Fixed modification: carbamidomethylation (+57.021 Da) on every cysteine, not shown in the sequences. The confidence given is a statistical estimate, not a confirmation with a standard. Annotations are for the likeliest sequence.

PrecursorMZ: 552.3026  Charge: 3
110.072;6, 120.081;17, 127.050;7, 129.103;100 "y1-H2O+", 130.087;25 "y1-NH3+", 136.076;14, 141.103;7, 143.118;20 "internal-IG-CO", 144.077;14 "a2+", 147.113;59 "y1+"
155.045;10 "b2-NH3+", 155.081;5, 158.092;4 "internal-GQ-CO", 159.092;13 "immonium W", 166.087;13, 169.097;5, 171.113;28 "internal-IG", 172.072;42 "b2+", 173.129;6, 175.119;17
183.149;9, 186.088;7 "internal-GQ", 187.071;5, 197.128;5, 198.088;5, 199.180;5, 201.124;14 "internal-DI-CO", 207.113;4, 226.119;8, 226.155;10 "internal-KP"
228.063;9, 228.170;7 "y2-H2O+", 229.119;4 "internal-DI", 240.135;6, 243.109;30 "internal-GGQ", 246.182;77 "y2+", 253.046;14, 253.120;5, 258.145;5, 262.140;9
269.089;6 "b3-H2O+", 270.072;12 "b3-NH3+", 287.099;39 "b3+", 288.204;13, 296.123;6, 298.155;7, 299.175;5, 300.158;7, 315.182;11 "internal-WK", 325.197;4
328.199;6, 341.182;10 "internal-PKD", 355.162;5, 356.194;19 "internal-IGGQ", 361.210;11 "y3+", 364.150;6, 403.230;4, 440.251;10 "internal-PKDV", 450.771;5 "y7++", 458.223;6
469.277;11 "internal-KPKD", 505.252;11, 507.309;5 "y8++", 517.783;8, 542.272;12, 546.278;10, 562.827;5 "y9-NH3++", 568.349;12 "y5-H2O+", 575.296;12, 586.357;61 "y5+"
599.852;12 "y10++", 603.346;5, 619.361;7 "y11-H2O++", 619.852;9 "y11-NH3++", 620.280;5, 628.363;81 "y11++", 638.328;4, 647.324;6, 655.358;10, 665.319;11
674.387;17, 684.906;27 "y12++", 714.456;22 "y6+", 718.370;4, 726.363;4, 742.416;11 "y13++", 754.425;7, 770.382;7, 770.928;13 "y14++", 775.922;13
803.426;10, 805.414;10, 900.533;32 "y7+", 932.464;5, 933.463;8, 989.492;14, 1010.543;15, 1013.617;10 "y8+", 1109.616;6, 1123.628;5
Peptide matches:
  NGDIGGQIWKPKDVK	99%
Error: +1.3 ppm; Bonds covered: 12 of 14; Precursor neutral mass: 1653.886 Da

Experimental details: Experimental condition: run type: standard. Fragmentation mode: HCD. Sample: chemically synthesised peptides.